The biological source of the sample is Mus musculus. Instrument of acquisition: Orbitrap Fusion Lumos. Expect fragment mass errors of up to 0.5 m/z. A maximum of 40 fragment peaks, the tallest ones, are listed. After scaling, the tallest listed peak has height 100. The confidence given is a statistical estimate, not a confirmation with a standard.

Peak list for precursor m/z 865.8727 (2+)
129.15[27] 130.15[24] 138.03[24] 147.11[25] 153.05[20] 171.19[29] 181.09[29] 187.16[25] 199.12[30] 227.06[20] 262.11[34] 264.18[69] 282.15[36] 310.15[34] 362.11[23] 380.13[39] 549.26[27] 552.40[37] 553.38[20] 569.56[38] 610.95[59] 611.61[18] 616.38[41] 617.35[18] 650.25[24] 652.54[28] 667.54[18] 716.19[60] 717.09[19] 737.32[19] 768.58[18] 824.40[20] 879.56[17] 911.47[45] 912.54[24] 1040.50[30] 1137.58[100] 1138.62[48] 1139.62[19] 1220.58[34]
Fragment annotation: [(147.11, "y1"), (262.11, "y2"), (549.26, "y5"), (650.25, "y6"), (737.32, "y7"), (824.40, "y8"), (911.47, "y9"), (1040.50, "y10"), (1137.58, "y11"), (569.56, "y11++"), (129.15, "y1-H2O"), (1220.58, "y12-H3PO4"), (610.95, "y12-H3PO4++"), (187.16, "a2"), (912.54, "y9 13C"), (1138.62, "y11 13C")]
Leading candidate: LTPTT(+79.97)PESSSTGTEDK, 70%; LT(+79.97)PTTPESSSTGTEDK, 20%
Localization is not certain.
Protein: Sequestosome-1 (Sqstm1, Q64337)
Location: 268-283